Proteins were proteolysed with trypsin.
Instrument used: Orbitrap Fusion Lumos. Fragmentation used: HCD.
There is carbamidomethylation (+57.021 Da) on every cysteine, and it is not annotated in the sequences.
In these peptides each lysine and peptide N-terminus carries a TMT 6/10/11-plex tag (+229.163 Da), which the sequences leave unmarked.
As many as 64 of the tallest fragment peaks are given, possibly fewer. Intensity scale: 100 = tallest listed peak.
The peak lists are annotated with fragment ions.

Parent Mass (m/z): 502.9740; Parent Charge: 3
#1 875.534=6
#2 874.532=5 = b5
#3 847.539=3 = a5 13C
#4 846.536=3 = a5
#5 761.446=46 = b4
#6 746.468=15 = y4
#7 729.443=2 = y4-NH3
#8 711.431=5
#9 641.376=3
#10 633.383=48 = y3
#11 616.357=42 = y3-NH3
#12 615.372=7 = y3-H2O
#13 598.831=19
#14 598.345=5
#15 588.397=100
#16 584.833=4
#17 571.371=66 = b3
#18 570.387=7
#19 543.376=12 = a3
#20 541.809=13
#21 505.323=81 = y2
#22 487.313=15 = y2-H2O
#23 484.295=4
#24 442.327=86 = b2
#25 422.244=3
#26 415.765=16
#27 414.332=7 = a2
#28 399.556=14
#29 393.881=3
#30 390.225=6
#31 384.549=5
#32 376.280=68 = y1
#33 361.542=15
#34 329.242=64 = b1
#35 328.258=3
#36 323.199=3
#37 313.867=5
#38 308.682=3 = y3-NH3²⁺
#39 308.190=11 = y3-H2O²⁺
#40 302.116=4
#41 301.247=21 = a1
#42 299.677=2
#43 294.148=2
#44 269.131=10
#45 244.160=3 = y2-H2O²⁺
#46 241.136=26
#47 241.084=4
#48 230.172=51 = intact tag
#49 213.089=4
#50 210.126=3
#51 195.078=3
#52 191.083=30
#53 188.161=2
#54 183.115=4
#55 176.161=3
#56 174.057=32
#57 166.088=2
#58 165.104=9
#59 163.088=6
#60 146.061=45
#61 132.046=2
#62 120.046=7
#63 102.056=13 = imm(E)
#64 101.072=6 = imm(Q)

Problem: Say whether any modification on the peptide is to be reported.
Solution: Yes; oxidation to kynurenine on W4.

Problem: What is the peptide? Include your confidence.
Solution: VLEW[Trp->Kynurenin]LQEK (90%)

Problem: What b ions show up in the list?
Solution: b1, b2, b3, b4 and b5.

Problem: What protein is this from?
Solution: NMT1/THI5 like domain protein (Dhaf_2659, B8FW73), residues 299 to 306.

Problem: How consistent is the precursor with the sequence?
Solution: That is an error of +9.4 ppm, since the calculated m/z is 502.9693.

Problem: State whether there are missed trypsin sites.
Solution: The peptide contains none.